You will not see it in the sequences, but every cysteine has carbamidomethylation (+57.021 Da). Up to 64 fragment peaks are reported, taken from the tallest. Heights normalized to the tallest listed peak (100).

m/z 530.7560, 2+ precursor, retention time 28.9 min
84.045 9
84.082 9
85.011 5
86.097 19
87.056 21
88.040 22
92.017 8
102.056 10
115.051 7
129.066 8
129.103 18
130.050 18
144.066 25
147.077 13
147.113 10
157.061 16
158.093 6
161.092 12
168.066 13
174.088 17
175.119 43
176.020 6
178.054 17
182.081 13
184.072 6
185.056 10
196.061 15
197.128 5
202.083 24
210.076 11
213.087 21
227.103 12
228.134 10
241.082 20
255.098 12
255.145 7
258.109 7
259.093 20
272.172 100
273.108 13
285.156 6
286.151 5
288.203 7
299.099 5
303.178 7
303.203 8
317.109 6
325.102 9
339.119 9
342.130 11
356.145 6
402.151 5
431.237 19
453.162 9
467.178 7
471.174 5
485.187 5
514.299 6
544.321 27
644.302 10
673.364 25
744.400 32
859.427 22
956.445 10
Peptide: NSDAEIQQR (confidence 99%)
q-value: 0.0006 | Order taken from the database: N1-S2
Fragment matches: 84.045 [immonium E-H2O] | 86.097 [immonium L/I] | 87.056 [a1] | 88.040 [immonium D] | 102.056 [immonium E] | 158.093 [y1-NH3] | 174.088 [a2] | 175.119 [y1] | 184.072 [b2-H2O] | 185.056 [b2-NH3] | 202.083 [b2] | 286.151 [y2-NH3] | 299.099 [b3-H2O] | 303.178 [y2] | 317.109 [b3] | 431.237 [y3] | 544.321 [y4] | 673.364 [y5] | 744.400 [y6] | 859.427 [y7]

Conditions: The enzyme used for digestion was trypsin. Spectra were acquired by HCD fragmentation; the instrument was Q Exactive.